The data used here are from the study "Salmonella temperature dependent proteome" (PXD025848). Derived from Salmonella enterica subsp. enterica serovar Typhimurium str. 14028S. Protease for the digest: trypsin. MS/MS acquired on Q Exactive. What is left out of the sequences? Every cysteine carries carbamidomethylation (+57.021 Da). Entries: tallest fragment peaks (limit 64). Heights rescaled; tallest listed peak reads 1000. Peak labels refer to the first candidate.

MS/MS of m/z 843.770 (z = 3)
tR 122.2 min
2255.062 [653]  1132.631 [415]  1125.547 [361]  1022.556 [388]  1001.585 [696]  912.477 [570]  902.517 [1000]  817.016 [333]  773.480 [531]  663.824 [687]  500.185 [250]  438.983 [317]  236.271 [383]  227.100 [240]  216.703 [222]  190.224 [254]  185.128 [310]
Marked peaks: 902.517 y8; 1001.585 y9; 663.824 b13++; 912.477 b9; 773.480 y7; 1132.631 y10; 185.128 b2
ID: ALEVADKANPDMAAMVEGIELTLK
Reliability: 90%
Not ruled out: none
Share of listed intensity explained: 55% | Bonds covered: 7 of 23 | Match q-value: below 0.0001